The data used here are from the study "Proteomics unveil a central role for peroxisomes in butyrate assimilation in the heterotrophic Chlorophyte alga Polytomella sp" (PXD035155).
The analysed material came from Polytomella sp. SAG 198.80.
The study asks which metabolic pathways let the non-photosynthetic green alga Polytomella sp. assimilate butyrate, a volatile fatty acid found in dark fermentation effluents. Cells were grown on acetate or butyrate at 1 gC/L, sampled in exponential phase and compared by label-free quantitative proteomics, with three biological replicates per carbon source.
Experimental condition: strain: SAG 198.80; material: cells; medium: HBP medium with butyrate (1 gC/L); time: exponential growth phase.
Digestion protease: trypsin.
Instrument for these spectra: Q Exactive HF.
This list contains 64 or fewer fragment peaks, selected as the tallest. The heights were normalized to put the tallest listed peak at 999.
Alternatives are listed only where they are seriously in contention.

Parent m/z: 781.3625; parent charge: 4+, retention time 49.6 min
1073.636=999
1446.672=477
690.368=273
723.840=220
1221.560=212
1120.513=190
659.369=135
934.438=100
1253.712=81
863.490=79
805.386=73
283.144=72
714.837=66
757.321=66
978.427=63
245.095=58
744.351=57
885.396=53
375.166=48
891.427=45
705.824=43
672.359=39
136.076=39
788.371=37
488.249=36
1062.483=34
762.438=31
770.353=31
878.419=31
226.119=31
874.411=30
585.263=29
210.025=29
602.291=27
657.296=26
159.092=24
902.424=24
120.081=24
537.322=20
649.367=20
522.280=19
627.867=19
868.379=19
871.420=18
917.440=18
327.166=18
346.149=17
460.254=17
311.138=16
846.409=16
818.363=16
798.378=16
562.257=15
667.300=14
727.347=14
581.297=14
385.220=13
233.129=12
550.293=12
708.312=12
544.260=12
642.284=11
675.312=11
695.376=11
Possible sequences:
#1 FYPYNINWNYGMLPQTWEDPAHTHK (prob. 99%)
Modified residues: none
Calculated monoisotopic mass: 3121.4181 Da
Precursor error: +0.9 ppm
Share of listed intensity explained: 49%
Protein match: inorganic diphosphatase (PPAR00522_LOCUS8667, A0A7S0YIG5)
Ions assigned:
- 385.220: y3
- 522.280: y4
- 690.368: y6
- 805.386: y7
- 934.438: y8
- 1120.513: y9
- 1221.560: y10
- 675.312: y11++
- 1446.672: y12
- 723.840: y12++
- 874.411: y15++
- 311.138: b2
- 798.378: b6
- 672.359: y6-H2O
- 788.371: y7-NH3
- 714.837: y12-H2O++
- 283.144: a2
- 226.119: PQ internal
- 327.166: PQT internal
- 375.166: PYN internal
- 488.249: PYNI internal
- 544.260: PAHTH internal
- 602.291: PYNIN internal
- 642.284: PQTWE internal
- 120.081: immonium F
- 136.076: immonium Y
- 159.092: immonium W